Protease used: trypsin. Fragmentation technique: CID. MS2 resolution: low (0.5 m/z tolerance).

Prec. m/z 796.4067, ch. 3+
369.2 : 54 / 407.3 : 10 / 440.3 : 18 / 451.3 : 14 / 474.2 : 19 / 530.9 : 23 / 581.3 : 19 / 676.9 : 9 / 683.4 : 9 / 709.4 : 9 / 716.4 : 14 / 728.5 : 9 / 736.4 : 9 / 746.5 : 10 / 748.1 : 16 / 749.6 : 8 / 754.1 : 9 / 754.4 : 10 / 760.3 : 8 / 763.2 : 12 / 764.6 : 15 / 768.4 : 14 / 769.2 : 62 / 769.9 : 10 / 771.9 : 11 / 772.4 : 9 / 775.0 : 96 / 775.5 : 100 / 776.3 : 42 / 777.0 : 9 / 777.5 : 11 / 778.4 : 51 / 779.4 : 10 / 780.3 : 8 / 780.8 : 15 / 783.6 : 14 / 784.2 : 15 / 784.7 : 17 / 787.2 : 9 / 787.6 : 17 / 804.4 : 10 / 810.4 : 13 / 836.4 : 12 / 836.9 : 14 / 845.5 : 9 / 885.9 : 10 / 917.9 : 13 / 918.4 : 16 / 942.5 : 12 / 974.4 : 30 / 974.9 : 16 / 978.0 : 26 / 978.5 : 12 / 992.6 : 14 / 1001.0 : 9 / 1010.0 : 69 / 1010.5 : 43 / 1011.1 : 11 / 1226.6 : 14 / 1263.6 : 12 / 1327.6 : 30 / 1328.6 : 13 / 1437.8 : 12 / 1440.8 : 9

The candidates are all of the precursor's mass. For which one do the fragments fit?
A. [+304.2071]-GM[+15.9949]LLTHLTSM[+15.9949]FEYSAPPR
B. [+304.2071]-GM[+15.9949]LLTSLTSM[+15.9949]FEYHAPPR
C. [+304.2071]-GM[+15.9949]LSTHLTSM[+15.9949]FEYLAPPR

Choice C, [+304.2071]-GM[+15.9949]LSTHLTSM[+15.9949]FEYLAPPR. Matched b and y ions by option: 7 for A, 6 for B and 18 for C.

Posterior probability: 99%
Ions assigned: y3 369.2 | y4 440.3 | y6 716.4 | y7 845.5 | y8 992.6 | y10 1226.6 | y11 1327.6 | y12 1440.8 | b4 709.4 | b5 810.4 | b6 2+ 474.2 | b7 2+ 530.9 | b8 2+ 581.3 | b11 2+ 771.9 | b12 2+ 836.9 | b13 2+ 917.9 | b14 2+ 974.4 | b15 2+ 1010.0 | b15-H2O 2+ 1001.0 | y11 13C 1328.6